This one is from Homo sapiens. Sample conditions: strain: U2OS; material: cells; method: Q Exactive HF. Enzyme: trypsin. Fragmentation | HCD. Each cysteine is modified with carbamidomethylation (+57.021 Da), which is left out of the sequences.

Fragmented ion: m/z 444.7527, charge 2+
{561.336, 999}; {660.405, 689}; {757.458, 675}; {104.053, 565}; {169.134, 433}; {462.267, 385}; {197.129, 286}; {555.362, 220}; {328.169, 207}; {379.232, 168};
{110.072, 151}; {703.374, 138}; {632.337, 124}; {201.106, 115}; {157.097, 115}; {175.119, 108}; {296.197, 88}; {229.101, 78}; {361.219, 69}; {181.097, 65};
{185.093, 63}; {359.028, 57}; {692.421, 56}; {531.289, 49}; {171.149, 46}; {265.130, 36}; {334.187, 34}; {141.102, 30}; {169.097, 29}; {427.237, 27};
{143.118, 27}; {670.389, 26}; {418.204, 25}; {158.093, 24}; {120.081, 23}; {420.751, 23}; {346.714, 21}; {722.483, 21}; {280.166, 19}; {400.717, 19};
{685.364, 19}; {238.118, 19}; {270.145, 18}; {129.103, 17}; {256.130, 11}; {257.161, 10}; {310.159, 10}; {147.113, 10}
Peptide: MPVVTSVR (near certain, 99%)
Modified residues: none
Monoisotopic mass: 887.4899 Da
Measured neutral mass: 887.491 Da
Annotated peaks: 104.05 [immonium M], 158.09 [y1-NH3], 169.13 [int PV-CO], 175.12 [y1], 197.13 [int PV], 201.11 [a2], 229.10 [b2], 257.16 [y2-NH3], 296.20 [int PVV], 310.16 [b3-H2O], 328.17 [b3], 361.22 [y3], 379.23 [y7++], 427.24 [b4], 462.27 [y4], 561.34 [y5], 660.41 [y6], 757.46 [y7]